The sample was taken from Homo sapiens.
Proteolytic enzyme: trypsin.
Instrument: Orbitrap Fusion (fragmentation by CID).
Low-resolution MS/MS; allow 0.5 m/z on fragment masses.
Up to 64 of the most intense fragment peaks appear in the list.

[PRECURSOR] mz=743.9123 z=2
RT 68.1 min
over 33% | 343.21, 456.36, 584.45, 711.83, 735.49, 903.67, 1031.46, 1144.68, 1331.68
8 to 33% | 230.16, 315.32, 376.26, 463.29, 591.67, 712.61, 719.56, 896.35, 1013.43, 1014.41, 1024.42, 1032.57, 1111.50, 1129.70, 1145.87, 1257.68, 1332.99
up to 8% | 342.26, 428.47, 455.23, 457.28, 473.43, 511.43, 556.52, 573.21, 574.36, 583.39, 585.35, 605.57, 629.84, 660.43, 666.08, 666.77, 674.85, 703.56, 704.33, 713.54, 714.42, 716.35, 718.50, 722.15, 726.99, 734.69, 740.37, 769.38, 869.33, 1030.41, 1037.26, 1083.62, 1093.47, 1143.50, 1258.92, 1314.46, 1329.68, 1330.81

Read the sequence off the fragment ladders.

The precursor ion at m/z 743.9123 carries charge 2+, so its neutral mass is 1485.810 Da.

The y ladder begins at 19.018 (water plus a proton) and is read from the C-terminus:
y1 376.26: +357.24 = K(+229.16)
y2 463.29: +87.03 = S
y4 740.37: +277.08 = possibly C(+45.99) + Q, or N + Y (order not shown)
y5 903.67: +163.30 = Y
y6 1031.46: +127.79 = Q
y7 1144.68: +113.22 = L/I
Delta mass, final y ion to intact peptide (MH+): 342.14 = L/I with the terminal +229.16

Reading from the N-terminal end, the b series starts at a proton (1.007):
b1 343.21: +342.20 = L/I with the terminal +229.16
b2 456.36: +113.15 = L/I
b3 584.45: +128.09 = Q
b5 896.35: +311.90 = possibly C(+45.99) + Y, or R + R (order not shown)
b6 1024.42: +128.07 = Q
b7 1111.50: +87.08 = S
Going from the last b ion to the whole peptide (MH+ minus water): 357.31 = K(+229.16)

Joining the ladders at b 896.35 and y 740.37: 148.90 = C(+45.99)

This spectrum was matched to (+229.16)-LIQYC(+45.99)QSK(+229.16), which has a computed mass of 1485.809 Da. Caveat: nothing in these steps tells L from I.

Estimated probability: 0.99
Peaks accounted for: 1144.68 is y7, 343.21 is b1, 584.45 is b3, 903.67 is y5, 1031.46 is y6, 456.36 is b2, 463.29 is y2, 315.32 is a1, 1014.41 is y6-17, 1032.57 is y6 iso1, 376.26 is y1, 1111.50 is b7, 896.35 is b5, 1024.42 is b6, 1013.43 is y6-18, 1145.87 is y7 iso1, 428.47 is a2, 585.35 is b3 iso1, 457.28 is b2 iso1, 574.36 is y3-17, 1093.47 is b7-18, 556.52 is a3, 740.37 is y4, 1083.62 is a7